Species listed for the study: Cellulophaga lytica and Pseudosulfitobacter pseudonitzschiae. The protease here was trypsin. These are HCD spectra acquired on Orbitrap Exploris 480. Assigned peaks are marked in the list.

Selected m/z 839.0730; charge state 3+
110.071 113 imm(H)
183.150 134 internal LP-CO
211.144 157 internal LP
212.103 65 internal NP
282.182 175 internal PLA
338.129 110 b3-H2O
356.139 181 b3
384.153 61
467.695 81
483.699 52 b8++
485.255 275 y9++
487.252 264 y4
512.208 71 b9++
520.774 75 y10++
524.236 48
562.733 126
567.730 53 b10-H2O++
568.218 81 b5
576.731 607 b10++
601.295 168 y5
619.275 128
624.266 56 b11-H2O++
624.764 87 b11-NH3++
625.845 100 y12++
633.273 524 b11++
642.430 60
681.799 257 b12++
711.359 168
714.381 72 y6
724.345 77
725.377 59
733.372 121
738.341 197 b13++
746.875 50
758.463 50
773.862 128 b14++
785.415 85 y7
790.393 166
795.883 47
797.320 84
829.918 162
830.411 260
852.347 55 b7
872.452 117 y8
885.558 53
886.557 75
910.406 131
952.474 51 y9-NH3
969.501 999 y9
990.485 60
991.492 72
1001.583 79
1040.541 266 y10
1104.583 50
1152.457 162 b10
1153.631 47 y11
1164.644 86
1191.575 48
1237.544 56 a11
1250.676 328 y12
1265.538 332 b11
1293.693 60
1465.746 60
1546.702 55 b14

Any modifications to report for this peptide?
No, none.

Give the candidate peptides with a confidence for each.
{"MSHPDFHNGELPLAPSAINPNEK": "99%"}

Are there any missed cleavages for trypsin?
Zero missed sites.

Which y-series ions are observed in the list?
y4, y5, y6, y7, y8, y9, y10, y11 and y12.

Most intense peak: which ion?
m/z 969.501: y9, the last 9 residues (PSAINPNEK), charge 1+.